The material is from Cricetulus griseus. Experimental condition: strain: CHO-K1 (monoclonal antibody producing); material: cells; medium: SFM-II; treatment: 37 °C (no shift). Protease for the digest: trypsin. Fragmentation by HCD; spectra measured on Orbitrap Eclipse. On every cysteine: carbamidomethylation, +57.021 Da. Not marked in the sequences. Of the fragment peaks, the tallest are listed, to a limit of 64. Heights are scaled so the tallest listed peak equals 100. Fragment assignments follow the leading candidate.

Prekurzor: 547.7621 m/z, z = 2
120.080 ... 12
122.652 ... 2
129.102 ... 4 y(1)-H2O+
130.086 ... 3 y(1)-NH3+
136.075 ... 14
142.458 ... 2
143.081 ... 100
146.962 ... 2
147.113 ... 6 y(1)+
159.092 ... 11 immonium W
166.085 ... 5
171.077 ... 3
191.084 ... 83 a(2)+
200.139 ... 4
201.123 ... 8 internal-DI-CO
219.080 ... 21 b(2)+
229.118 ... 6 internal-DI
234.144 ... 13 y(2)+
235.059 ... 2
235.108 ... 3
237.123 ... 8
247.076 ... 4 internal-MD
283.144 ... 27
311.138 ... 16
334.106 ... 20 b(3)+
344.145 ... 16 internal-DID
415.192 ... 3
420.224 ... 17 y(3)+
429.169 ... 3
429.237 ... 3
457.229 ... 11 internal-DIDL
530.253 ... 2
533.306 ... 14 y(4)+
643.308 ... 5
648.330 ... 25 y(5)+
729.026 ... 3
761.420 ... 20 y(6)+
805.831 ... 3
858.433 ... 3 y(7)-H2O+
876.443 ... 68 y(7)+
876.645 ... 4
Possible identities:
1. SMDIDLWSK (very high, 99%)
Modifications: none
Calculated mass: 1093.5114 Da
Bond coverage: 7 of 8
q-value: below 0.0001
Source protein: Leucine-rich PPR motif-containing protein, mitochondrial (Lrpprc, G3GV47)
Position in protein: 550-558
Residues whose order the peaks leave open: S1-M2